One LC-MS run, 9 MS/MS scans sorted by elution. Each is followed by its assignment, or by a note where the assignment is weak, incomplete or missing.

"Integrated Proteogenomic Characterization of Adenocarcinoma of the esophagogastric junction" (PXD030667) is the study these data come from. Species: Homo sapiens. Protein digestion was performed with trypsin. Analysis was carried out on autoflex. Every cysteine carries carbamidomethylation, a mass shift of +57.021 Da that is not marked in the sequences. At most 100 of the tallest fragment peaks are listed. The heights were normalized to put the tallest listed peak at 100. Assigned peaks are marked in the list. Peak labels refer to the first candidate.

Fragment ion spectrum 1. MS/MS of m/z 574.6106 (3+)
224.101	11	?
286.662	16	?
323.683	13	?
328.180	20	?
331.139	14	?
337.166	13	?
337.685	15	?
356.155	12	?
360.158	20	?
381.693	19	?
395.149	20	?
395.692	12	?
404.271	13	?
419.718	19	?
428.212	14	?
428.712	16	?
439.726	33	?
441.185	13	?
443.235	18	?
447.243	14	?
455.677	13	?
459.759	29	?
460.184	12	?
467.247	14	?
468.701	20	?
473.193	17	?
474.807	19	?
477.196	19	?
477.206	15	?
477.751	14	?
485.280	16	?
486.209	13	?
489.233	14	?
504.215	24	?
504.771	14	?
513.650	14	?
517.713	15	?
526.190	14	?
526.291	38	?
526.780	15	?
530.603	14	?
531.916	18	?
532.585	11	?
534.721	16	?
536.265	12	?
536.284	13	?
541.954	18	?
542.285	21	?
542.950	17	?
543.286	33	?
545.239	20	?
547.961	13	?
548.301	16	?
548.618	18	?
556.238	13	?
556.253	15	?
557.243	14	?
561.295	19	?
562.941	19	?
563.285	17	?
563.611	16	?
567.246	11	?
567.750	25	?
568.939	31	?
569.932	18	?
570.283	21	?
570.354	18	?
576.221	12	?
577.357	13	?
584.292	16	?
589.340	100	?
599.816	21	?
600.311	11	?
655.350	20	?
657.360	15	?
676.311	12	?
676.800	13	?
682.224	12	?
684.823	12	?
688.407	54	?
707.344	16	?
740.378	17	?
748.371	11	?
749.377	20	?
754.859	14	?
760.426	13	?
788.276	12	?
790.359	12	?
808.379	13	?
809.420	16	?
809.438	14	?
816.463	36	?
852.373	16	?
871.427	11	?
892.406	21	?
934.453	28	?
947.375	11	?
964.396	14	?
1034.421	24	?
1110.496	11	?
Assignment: no peptide assigned

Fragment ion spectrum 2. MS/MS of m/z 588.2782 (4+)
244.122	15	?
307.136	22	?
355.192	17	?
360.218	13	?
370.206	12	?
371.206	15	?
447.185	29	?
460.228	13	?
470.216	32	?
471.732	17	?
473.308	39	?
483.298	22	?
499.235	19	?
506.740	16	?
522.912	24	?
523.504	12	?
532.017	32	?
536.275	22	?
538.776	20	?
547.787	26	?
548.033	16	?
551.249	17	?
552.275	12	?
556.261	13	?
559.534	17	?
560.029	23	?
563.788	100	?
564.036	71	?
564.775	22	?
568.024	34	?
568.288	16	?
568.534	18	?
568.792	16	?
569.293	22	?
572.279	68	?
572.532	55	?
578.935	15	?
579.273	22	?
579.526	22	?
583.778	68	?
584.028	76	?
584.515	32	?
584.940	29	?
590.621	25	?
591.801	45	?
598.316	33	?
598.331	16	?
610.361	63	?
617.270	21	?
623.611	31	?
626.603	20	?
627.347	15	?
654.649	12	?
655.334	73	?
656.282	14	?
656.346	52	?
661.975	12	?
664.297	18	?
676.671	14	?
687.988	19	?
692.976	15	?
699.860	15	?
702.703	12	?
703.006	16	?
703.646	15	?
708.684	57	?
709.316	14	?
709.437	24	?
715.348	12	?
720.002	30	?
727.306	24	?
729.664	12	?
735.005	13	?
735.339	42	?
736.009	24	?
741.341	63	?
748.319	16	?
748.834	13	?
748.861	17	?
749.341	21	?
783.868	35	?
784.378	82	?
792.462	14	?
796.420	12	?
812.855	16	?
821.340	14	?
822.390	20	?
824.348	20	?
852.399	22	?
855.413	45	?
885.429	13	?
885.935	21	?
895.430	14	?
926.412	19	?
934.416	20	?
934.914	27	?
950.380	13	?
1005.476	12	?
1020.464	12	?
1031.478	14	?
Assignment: none found

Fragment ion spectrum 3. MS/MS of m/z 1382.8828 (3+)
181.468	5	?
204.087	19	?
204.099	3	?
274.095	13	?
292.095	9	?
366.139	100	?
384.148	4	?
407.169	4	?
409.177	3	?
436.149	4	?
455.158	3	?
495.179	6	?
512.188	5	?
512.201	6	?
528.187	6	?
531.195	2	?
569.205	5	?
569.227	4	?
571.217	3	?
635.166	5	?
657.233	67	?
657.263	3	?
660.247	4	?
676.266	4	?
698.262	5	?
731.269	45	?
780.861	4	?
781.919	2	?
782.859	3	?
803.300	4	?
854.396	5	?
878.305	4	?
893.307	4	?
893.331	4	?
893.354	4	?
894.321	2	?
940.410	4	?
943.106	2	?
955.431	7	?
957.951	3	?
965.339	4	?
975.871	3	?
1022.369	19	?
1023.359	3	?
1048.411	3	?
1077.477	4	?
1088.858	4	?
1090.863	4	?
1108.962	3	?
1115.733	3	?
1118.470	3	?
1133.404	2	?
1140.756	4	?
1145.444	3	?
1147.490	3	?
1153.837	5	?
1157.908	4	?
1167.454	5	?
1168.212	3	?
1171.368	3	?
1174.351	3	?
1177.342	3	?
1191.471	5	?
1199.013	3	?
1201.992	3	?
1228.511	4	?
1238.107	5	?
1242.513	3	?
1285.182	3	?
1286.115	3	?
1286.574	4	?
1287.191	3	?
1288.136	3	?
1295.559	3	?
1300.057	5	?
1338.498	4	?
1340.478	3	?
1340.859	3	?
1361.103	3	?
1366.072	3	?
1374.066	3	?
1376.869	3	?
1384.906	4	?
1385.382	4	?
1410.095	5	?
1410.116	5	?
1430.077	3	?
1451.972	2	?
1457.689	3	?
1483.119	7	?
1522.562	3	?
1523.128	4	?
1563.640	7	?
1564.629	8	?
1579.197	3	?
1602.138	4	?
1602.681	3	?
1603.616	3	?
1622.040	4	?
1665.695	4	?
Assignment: unassigned

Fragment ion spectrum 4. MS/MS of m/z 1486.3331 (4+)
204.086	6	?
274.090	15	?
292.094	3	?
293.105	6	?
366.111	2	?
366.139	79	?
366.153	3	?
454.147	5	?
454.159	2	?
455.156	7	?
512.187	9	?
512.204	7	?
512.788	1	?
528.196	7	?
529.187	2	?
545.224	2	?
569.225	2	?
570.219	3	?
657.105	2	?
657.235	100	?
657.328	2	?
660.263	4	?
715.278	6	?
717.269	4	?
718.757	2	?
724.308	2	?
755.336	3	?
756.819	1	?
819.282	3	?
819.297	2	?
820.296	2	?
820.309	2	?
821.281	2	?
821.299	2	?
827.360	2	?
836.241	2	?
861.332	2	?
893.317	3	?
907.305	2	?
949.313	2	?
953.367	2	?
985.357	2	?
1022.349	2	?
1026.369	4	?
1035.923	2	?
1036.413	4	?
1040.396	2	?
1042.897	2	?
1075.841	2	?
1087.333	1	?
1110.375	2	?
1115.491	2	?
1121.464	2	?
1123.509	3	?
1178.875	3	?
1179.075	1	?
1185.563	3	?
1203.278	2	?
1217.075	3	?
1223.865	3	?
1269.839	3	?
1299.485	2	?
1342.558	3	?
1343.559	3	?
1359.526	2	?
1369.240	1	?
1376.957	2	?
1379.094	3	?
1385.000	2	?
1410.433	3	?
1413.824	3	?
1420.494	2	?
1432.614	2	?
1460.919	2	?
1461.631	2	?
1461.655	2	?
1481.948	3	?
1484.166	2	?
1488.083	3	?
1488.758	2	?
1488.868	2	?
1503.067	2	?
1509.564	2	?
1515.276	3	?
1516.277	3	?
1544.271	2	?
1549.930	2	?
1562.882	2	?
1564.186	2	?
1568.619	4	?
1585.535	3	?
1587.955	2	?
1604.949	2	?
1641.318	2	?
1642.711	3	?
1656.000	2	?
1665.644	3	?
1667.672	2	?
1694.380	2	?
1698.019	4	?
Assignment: not identified

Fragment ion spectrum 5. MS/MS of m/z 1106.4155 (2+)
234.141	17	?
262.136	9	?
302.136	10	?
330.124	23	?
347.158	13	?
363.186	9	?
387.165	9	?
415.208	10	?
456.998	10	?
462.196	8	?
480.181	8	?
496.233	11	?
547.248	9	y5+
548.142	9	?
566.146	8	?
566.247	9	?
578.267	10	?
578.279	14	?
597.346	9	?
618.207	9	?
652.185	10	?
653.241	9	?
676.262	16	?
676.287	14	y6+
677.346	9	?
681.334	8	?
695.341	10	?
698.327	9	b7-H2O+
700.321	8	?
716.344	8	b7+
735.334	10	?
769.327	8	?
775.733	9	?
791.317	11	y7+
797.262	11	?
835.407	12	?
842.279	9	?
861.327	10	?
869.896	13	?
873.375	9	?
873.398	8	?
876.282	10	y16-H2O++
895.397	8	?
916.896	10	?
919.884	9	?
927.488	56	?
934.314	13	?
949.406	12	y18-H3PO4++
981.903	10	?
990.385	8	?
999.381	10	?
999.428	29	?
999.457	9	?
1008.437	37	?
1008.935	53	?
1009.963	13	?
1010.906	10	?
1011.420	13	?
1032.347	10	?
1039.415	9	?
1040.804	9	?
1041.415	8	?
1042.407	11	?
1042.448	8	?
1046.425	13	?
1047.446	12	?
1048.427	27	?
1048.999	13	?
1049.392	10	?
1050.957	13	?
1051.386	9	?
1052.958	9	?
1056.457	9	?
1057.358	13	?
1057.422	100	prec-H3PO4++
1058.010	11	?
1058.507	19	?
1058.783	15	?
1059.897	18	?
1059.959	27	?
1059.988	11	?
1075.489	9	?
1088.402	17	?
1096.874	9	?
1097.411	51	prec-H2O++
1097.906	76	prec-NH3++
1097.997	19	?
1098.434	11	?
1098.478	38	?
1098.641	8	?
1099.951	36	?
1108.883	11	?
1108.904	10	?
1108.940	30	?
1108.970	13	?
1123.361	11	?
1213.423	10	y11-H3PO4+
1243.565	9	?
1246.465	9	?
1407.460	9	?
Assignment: ESLLSGEGKGS[+79.9663]T[+79.9663]DDEAEDGR - 0.45; alternatively ES[+79.9663]LLS[+79.9663]GEGKGSTDDEAEDGR - 0.10; alternatively ES[+79.9663]LLSGEGKGS[+79.9663]TDDEAEDGR - 0.10

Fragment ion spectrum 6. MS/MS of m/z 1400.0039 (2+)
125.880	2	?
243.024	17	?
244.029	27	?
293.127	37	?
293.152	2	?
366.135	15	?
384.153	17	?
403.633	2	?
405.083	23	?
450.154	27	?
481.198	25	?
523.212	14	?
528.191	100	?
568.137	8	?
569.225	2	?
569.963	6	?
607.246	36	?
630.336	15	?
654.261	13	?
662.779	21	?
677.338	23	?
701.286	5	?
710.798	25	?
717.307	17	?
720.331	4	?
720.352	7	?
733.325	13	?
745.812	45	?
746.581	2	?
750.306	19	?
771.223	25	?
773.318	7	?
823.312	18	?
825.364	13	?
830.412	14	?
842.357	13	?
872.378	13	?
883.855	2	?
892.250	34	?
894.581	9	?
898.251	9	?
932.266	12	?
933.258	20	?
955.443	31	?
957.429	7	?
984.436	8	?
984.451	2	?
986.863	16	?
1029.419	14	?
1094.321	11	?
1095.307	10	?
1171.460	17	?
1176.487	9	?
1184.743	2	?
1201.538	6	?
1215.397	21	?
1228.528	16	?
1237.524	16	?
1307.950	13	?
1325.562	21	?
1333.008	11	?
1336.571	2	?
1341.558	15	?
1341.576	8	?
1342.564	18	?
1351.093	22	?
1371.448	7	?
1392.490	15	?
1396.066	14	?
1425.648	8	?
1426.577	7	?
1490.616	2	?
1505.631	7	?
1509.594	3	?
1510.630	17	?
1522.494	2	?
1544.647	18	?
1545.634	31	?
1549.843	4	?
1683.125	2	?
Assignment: no reliable match

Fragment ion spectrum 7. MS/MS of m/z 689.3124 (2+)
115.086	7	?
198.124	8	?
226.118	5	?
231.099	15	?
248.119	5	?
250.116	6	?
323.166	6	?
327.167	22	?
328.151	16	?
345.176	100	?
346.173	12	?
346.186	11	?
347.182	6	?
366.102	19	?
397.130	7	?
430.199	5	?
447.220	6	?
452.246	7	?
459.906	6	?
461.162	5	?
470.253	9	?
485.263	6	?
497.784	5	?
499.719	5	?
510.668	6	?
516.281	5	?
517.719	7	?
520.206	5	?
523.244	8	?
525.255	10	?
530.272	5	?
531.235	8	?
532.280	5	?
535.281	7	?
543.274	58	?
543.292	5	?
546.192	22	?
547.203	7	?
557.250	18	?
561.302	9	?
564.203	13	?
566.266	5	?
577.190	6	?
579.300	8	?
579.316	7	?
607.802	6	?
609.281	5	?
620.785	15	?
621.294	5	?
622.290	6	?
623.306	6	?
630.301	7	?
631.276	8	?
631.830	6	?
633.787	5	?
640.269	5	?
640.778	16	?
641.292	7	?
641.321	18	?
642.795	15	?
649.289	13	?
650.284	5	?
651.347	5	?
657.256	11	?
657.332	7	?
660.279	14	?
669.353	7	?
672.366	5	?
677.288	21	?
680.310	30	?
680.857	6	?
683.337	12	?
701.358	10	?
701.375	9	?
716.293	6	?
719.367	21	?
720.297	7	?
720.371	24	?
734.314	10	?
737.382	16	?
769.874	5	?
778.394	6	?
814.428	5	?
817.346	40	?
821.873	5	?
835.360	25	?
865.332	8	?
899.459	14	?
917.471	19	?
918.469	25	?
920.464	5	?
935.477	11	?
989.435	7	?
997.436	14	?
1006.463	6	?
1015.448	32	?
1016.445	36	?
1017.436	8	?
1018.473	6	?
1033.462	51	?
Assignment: unidentified

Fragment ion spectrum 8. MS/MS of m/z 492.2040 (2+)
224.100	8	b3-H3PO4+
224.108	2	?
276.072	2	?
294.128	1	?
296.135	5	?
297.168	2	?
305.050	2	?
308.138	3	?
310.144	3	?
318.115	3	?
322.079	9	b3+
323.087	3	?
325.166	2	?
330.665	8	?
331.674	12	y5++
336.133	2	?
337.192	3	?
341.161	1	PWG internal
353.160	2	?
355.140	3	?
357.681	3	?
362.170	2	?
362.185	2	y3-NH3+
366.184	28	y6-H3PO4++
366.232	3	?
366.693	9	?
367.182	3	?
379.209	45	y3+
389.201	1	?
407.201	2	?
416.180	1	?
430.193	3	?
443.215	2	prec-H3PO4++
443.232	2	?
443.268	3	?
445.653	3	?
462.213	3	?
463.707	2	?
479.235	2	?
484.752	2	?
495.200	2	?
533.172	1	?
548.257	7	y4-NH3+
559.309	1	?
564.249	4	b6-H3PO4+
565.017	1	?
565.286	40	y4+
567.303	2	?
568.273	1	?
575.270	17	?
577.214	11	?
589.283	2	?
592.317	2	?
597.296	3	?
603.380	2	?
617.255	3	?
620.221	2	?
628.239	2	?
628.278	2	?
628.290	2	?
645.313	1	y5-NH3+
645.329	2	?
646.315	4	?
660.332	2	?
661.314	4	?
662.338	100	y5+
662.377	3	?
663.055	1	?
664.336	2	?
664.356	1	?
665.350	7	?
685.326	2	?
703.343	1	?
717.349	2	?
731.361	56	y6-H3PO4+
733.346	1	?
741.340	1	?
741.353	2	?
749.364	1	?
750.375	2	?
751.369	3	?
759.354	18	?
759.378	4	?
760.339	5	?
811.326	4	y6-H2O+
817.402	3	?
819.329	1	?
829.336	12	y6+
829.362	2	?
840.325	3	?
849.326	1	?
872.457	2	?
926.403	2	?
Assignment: GPS[+79.9663]PWGFR - 0.95

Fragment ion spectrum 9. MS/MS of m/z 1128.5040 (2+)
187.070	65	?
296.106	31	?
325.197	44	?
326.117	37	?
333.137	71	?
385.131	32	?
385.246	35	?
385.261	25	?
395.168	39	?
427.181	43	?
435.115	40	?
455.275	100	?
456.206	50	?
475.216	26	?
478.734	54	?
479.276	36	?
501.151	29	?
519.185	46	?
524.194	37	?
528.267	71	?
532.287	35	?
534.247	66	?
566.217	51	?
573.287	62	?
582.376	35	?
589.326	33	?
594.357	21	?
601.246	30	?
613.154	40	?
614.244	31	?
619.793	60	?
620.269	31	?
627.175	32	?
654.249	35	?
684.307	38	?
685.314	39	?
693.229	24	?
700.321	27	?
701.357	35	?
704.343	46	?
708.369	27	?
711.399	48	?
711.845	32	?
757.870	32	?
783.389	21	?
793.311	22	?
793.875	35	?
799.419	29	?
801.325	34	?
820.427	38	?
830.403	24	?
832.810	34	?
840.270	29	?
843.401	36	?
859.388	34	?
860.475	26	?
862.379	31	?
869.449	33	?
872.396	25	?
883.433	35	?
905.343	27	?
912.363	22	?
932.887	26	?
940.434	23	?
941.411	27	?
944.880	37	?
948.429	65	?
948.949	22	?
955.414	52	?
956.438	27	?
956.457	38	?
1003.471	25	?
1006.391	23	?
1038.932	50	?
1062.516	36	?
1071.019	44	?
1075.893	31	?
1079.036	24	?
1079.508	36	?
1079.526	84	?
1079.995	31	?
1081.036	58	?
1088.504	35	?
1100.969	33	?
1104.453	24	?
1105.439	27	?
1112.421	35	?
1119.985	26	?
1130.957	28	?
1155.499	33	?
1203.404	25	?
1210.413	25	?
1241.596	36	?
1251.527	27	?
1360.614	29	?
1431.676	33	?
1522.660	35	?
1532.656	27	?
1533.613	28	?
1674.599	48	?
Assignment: no peptide assigned